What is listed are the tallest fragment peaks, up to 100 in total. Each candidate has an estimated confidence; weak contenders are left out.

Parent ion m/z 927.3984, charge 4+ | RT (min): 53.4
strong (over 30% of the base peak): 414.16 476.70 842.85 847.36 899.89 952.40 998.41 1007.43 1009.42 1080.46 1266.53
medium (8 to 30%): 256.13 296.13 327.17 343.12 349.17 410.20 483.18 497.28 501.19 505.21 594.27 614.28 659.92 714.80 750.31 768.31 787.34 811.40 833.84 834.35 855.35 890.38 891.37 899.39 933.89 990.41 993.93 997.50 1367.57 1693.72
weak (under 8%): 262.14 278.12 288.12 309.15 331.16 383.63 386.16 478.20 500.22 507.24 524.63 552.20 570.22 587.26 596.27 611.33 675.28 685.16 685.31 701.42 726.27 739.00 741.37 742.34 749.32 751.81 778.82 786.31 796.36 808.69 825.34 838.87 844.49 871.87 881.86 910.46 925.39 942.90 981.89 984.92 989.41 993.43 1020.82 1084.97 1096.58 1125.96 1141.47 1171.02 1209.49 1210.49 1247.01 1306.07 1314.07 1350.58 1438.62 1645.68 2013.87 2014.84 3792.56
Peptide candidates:
1. GHTGFSSNSEHGTEAGQISEPGTATGEAGPSC(+71.04)SSASDK, high
Mods: propionamide on C32
Calculated monoisotopic mass: 3705.5721 Da
Intensity explained: 64%
Bond coverage: 24 of 37
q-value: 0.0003
Neutral mass: 3705.564 Da
Stretches of unproven order: G1-T3, G4-F5, S7-H11, G12-E14, P21-T23, S34-A35, D37-K38
Peak assignments: 256.13 -> int(PGT); 262.14 -> y2; 278.12 -> b3-H2O; 288.12 -> int(GTE); 296.13 -> b3; 327.17 -> int(PGTA); 331.16 -> y3-H2O; 349.17 -> y3; 386.16 -> int(EAGQ); 476.70 -> y9++; 500.22 -> b5; 505.21 -> y10++; 507.24 -> y5; 587.26 -> b6; 594.27 -> y6; 675.28 -> y14-H2O++; 714.80 -> b14++; 750.31 -> b15++; 768.31 -> y7; 778.82 -> b16++; 833.84 -> b17-H2O++; 834.35 -> b17-NH3++; 838.87 -> y18-NH3++; 842.85 -> b17++; 847.36 -> y18++; 855.35 -> y8; 890.38 -> b18-H2O++; 899.39 -> b18++; 899.89 -> b18++ M+1; 933.89 -> b19-H2O++; 942.90 -> b19++; 952.40 -> y9; 998.41 -> b20-H2O++; 1007.43 -> b20++; 1009.42 -> y10; 1080.46 -> y11; 1141.47 -> b11; 1209.49 -> y12; 1210.49 -> y12 M+1; 1266.53 -> y13; 1314.07 -> b27++; 1367.57 -> y14; 1438.62 -> y15; 1693.72 -> y18; 2013.87 -> b20

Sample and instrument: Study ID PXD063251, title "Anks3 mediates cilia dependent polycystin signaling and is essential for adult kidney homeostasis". The material is from Mus musculus. Experimental condition: strain: Pkd1 flox/flox; Pax8rtTA; TetOCre; material: primary kidney cell culture; extract: anti-Anks3 immunoprecipitate, 75 kDa gel band. The digestion used trypsin. Data acquired on Q Exactive Plus.